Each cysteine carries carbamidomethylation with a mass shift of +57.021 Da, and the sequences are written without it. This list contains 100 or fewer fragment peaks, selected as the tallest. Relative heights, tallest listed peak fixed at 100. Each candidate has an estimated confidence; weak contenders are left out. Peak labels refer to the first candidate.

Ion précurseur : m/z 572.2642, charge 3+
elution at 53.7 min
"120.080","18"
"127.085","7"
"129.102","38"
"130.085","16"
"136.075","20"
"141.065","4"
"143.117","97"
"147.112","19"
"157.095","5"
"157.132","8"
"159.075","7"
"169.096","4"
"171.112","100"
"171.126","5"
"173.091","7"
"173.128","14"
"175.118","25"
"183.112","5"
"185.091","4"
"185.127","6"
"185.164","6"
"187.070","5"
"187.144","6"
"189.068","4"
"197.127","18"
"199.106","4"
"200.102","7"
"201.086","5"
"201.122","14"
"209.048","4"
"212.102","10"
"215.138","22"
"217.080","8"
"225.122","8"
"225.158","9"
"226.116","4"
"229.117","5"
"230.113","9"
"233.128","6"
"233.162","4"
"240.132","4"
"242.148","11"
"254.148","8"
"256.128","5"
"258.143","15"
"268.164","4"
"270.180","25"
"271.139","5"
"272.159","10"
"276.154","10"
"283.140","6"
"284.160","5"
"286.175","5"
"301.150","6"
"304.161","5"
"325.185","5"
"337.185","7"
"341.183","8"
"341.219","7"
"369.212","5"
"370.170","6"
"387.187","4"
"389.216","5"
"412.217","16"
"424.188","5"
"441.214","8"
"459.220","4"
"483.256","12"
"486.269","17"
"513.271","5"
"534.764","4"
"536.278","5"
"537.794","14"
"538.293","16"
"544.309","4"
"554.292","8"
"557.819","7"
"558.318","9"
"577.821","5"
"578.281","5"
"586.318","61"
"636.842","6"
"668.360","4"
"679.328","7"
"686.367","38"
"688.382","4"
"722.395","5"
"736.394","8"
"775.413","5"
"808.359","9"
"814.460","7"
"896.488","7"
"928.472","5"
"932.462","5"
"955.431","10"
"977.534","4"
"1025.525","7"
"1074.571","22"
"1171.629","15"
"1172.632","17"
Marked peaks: 175.118 is y1 +R, 304.161 is y2 +E, 441.214 is y3 +H, 578.281 is y4 +H, 679.328 is y5 +T, 808.359 is y6 +E, 955.431 is y7 +F, 534.764 is y8²⁺ +L, 424.188 is y3-NH3, 225.122 is b2-H2O, 215.138 is a2, 272.159 is a3, 120.080 is immonium F
Top candidate: ELGMDTLFETHHER [90%]
Precursor error: -4.3 ppm
Cleavages seen: 8 of 13
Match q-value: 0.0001
Protein: Indole-3-glycerol phosphate synthase (trpC, A0A0K2GCM6)
Residues whose order the peaks leave open: E1-T6

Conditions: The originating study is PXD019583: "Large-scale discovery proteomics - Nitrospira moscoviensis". The sample originates from Nitrospira moscoviensis. Experimental condition: run type: fraction series; strain: M-1; genome: NZ_CP011801.1; material: cells; medium: NOB mineral salts medium with nitrite; setting: membrane bioreactor, steady state; extract: soluble protein fraction, high pH reversed-phase fractionated; fraction: high pH fraction 4. Protein cleavage by trypsin. Mass spectrometer used: Q Exactive.